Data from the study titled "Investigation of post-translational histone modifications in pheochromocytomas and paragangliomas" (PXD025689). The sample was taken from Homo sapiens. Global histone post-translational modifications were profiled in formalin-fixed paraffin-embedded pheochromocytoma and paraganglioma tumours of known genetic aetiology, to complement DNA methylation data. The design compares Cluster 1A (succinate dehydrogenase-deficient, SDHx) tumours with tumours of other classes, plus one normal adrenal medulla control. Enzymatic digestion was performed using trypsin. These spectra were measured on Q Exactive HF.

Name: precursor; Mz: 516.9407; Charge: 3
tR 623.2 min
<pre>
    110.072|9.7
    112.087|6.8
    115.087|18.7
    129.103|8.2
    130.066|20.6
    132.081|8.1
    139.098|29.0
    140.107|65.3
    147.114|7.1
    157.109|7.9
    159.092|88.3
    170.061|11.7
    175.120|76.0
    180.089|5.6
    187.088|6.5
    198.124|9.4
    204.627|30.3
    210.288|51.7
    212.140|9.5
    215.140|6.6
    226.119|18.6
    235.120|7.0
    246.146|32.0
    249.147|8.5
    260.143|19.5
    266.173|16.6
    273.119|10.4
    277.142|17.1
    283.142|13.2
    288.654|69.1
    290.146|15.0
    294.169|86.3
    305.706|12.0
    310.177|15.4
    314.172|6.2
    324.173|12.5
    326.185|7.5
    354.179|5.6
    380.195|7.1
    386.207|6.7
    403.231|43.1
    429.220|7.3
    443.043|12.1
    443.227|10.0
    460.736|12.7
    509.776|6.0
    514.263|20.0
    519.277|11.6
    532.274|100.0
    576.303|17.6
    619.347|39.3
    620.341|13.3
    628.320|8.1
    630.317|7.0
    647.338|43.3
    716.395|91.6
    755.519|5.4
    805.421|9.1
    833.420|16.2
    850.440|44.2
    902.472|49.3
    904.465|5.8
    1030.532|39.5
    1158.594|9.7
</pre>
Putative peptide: RHPQGAWK[Propionyl]ELDR (prob. 90%)
Elemental formula: C68H105N23O19 | Precursor mass error: +2.9 ppm | Matched intensity: 68% | Bonds covered: 10 of 11 | Source protein: Secretogranin-1 (CHGB, P05060) | Taxon: Homo sapiens | Order not shown by the fragments: R1-H2
Fragment matches: immonium H (110.072) | immonium R-17 (112.087) | y1-18 (157.109) | immonium W (159.092) | y1 (175.120) | internal-PQ-28 (198.124) | internal-PQ (226.119) | internal-HP (235.120) | b4^2 (260.143) | a2 (266.173) | y2-17 (273.119) | b2-17 (277.142) | internal-PQG (283.142) | b5^2 (288.654) | y2 (290.146) | b2 (294.169) | internal-K[Propionyl]E (314.172) | b6^2 (324.173) | internal-PQGA (354.179) | y3-17 (386.207) | y3 (403.231) | y6-17^2 (443.227) | y4-18 (514.263) | b4 (519.277) | y4 (532.274) | b5 (576.303) | a6 (619.347) | b6-17 (630.317) | b6 (647.338) | y5 (716.395) | a7 (805.421) | b7 (833.420) | y6 (902.472) | y8 (1030.532) | y9 (1158.594)